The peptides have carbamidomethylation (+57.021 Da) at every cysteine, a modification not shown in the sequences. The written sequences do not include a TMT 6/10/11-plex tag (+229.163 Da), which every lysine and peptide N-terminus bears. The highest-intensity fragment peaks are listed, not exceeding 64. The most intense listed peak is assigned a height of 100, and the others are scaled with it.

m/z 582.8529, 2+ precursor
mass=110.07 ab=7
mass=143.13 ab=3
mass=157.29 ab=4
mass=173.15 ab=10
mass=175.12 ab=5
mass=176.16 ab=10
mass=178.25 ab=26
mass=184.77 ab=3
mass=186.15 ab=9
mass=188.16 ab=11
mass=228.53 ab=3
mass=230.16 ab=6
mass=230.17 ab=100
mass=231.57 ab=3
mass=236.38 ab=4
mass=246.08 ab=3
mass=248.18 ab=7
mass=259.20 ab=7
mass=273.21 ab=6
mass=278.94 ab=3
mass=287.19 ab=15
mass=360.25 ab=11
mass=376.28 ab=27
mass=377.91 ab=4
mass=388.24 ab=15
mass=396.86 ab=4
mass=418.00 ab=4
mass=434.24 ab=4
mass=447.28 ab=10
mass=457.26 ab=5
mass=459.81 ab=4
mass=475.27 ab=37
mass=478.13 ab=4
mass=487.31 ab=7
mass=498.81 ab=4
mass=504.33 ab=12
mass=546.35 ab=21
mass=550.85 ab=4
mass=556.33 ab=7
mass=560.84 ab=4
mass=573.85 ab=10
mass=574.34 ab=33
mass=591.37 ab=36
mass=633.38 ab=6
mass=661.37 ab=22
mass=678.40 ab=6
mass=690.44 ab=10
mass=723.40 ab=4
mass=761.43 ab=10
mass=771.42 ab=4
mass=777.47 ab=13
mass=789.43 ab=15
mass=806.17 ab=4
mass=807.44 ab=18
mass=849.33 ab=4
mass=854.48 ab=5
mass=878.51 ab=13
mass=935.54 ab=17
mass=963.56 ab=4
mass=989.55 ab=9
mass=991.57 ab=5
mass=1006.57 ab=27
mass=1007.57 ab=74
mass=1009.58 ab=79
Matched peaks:
376.28: y1+
504.33: y2+
591.37: y3+
690.44: y4+
777.47: y5+
878.51: y6+
287.19: b1+
388.24: b2+
475.27: b3+
574.34: b4+
661.37: b5+
789.43: b6+
487.31: y2-NH3+
457.26: b3-H2O+
556.33: b4-H2O+
771.42: b6-H2O+
259.20: a1+
360.25: a2+
447.28: a3+
546.35: a4+
633.38: a5+
761.43: a6+
573.85: precursor-H2O++
230.17: tag ion
Candidate peptides:
- GTSVSQK, 99%
Formula: C44[13C]8H91N11[15N]2O16; Monoisotopic mass: 1163.6916 Da; Mass error: -0.3 ppm; Cleavages seen: 6 of 6; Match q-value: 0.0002; Precursor neutral mass: 1163.691 Da; Order not fixed by the main ion series: none

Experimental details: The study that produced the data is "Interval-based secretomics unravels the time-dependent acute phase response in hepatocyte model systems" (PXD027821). Sample source (organism): Homo sapiens. The study measures time-resolved protein secretion of the hepatocyte cell lines HepG2 and HepaRG after acute-phase stimulation with IL1b or IL6, using short serum-free collection windows over several days. It also tests ADAM and matrix metalloprotease inhibitors, such as TAPI-0, for their effect on cell surface shedding. Samples were multiplexed with TMT labels. The sample: material: secretome (cell culture supernatant). The protein sample was treated with trypsin for digestion. Spectra were acquired on Q Exactive.